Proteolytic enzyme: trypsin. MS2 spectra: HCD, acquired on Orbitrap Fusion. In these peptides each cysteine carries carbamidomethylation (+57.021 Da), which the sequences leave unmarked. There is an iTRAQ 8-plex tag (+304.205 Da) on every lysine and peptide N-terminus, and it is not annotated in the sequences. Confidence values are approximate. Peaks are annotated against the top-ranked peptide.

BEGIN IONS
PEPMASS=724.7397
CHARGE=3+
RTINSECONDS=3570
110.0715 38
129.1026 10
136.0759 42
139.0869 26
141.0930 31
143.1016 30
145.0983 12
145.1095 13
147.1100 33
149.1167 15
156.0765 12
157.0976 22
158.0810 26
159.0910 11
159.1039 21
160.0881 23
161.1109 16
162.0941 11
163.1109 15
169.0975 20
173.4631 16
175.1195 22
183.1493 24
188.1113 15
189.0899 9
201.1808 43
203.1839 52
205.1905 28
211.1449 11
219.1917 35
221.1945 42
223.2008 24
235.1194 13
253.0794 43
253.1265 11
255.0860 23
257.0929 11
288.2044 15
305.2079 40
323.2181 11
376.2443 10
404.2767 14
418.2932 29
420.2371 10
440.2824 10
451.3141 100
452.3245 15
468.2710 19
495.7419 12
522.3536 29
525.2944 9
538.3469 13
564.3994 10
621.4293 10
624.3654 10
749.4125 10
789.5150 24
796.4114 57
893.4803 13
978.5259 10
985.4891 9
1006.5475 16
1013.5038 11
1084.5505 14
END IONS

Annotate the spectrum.
y1 (451.3141), b5 (796.4114), imm(Y) (136.0759), y2 (522.3536), y5 (789.5150), b1 (468.2710), b7 (1006.5475), b6 (893.4803), y3 (621.4293), a1 (440.2824), b3 (624.3654), b2 (525.2944)

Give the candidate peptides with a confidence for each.
YGVGDPIFTEPAVAK [99%]

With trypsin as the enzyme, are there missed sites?
Count: 0.

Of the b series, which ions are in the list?
b1, b2, b3, b5, b6 and b7.

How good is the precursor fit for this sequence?
The theoretical value, m/z 724.7435, yields a relative error of -5.3 ppm.

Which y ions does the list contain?
y1, y2, y3 and y5.